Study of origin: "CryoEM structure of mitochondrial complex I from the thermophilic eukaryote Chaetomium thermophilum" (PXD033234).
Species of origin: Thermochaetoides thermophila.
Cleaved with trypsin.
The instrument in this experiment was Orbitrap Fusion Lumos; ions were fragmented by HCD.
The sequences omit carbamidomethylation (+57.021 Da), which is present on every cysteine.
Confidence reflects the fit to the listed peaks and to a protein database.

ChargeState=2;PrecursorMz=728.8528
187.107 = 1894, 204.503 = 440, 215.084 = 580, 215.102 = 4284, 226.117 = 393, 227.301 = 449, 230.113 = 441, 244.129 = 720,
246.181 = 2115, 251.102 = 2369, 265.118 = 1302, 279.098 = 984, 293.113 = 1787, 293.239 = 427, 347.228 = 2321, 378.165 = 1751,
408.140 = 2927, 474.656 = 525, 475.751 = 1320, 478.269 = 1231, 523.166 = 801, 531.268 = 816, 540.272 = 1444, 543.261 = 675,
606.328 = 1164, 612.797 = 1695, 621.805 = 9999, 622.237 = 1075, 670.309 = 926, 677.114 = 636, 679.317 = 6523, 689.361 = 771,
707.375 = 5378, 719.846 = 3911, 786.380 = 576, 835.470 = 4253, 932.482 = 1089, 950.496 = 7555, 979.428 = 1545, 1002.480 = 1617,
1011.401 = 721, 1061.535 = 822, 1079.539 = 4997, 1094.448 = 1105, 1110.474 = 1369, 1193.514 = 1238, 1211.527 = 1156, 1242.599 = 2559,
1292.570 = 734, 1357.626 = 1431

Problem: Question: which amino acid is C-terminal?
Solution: K, that is, lysine.

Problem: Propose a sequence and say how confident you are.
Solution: VDYEDKTQMTVK
Conf.: 0.99
Could also be: none

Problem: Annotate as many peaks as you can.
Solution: y2+ +VK at 246.181, y3+ +T at 347.228, y4+ +M at 478.269, y5+ +Q at 606.328, y6+ +T at 707.375, y7+ +K at 835.470, y8+ +D at 950.496, y8++ at 475.751, y9+ +E at 1079.539, y9++ at 540.272, y10+ +Y at 1242.599, y10++ at 621.805, y11+ +D at 1357.626, y11++ at 679.317, b2+ +VD at 215.102, b3+ +Y at 378.165, b5+ +ED at 622.237, b8+ +KTQ at 979.428, b9+ +M at 1110.474, b10+ +T at 1211.527, y6-H2O+ at 689.361, y8-H2O+ at 932.482, y9-H2O+ at 1061.535, y9-H2O++ at 531.268, y10-H2O++ at 612.797, y11-H2O++ at 670.309, b10-H2O+ at 1193.514, b11-H2O+ at 1292.570, a2+ at 187.107, precursor-H2O++ at 719.846, internal-TQ at 230.113, internal-DK at 244.129, internal-DY-CO at 251.102, internal-YE-CO at 265.118, internal-DY at 279.098, internal-YE at 293.113, internal-DYE at 408.140, internal-DYED at 523.166

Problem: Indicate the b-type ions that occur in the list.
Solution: b2, b3, b5, b8, b9 and b10.

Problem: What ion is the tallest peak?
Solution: The ion observed at m/z 621.805 is y10++. It represents the last 10 residues (YEDKTQMTVK), charge 2+.

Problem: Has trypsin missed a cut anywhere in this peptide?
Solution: Yes, 1; the enzyme did not cut after K6.

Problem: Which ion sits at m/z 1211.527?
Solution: The annotation at m/z 1211.527 is b10+, which stands for the first 10 residues (VDYEDKTQMT), charge 1+.